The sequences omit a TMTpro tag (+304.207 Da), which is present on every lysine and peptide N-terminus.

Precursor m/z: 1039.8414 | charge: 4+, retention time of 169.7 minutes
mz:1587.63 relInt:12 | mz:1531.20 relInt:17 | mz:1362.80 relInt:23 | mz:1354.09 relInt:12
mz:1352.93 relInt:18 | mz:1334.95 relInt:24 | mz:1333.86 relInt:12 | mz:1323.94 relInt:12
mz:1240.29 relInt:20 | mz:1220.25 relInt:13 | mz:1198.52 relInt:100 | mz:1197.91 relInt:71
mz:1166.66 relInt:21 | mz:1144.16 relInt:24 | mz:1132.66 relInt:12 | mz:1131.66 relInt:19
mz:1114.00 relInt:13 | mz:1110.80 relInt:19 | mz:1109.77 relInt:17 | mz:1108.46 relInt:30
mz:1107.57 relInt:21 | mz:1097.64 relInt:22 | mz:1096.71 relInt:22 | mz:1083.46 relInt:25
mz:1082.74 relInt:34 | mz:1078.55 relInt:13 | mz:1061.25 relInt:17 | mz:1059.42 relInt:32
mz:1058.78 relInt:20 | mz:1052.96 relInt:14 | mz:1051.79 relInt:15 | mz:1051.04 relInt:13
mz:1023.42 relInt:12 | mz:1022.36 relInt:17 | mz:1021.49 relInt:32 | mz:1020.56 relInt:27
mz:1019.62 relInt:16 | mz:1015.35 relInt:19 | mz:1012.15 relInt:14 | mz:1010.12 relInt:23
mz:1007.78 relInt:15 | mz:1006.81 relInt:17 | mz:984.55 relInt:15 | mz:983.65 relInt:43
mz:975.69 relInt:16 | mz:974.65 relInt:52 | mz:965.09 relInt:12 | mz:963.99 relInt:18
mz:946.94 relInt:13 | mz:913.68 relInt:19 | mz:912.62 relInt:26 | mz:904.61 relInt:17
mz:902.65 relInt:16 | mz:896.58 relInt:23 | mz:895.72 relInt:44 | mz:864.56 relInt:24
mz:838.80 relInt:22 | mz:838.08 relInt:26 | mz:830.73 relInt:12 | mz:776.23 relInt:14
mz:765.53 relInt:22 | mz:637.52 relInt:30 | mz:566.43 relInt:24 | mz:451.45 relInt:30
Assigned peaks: [(895.72, "b10²⁺"), (983.65, "y6"), (451.45, "y1"), (637.52, "y3"), (912.62, "y5"), (838.08, "b9²⁺"), (566.43, "y2"), (1096.71, "y7"), (765.53, "y4"), (1166.66, "y25³⁺"), (913.68, "y5 M+1"), (1110.80, "b7-H2O"), (1531.20, "b21²⁺"), (902.65, "b5"), (984.55, "y6 M+1"), (1587.63, "b22²⁺")]
Candidates, best first:
  QVQELIINKDPTLLDNFLDEIIAFQADK, 99%
Modified residues: only the fixed ones
Elemental formula: C171[13C]21H310N38[15N]6O56
Calculated mass: 4155.3289 Da
Precursor error: +1.8 ppm
Explained intensity: 27%
Bonds covered: 11 of 27
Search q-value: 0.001
Neutral mass: 4155.336 Da

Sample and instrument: The analysed material came from Homo sapiens. The protease here was trypsin. Mass spectrometer: Orbitrap Fusion Lumos. Fragmentation method: CID. Fragment tolerance: 0.5 m/z.